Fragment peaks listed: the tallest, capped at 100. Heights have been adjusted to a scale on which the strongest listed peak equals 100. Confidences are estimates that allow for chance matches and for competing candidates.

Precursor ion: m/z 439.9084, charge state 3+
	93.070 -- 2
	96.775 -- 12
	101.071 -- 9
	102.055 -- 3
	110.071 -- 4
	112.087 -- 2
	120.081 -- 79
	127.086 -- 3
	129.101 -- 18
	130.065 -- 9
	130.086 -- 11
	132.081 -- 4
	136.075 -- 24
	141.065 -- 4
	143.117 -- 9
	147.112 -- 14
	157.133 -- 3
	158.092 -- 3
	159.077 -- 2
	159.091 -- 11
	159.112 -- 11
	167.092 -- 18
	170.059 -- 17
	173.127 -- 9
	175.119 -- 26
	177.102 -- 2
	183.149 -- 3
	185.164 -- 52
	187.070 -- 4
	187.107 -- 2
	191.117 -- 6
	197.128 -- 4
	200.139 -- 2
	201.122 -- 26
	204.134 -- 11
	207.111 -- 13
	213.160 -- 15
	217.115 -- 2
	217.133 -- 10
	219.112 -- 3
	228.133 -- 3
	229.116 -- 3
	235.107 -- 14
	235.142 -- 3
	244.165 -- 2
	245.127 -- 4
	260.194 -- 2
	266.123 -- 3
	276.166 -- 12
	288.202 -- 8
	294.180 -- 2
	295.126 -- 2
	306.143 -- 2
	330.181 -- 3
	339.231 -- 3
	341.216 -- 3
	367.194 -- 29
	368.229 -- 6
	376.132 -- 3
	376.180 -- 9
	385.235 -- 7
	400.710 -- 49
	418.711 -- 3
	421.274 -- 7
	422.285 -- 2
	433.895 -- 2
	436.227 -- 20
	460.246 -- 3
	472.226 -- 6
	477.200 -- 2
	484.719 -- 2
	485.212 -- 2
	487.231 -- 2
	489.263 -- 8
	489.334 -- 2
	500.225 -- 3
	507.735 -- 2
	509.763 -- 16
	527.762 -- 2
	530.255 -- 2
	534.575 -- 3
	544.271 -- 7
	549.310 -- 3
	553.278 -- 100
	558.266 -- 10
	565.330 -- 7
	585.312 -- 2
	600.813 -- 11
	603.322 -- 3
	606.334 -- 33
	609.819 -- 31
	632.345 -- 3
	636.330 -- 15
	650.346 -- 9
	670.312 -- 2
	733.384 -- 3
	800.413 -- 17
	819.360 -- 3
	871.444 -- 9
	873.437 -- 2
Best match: VLSFAH(+57.02)GFNIR
Match confidence: fairly confident, 90%
Molecular formula: C61H92N18O15
Monoisotopic mass: 1316.6990 Da
Mass error: +3.3 ppm
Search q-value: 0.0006
Precursor neutral mass: 1316.703 Da
Stretches of unproven order: F8-N9
Assignments: 110.071 (imm(H)), 112.087 (imm(R-NH3)), 120.081 (imm(F)), 158.092 (y1-NH3+), 173.127 (int LS-CO), 175.119 (y1+), 185.164 (a2+), 191.117 (int FA-CO), 200.139 (int NI-CO), 201.122 (int LS), 207.111 (int SF-CO), 213.160 (b2+), 219.112 (int FA), 228.133 (int NI), 235.107 (int SF), 266.123 (int AH(+57.02)), 288.202 (y2+), 306.143 (int SFA), 400.710 (y6++), 436.227 (y7++), 500.225 (int SFAH(+57.02)), 509.763 (y8++), 544.271 (y9-H2O++), 549.310 (y4+), 553.278 (y9++), 600.813 (y10-H2O++), 606.334 (y5+), 609.819 (y10++), 800.413 (y6+), 871.444 (y7+)

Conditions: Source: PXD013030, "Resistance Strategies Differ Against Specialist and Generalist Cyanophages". Protein digestion was performed with trypsin. Instrument = Q Exactive; fragmentation = HCD.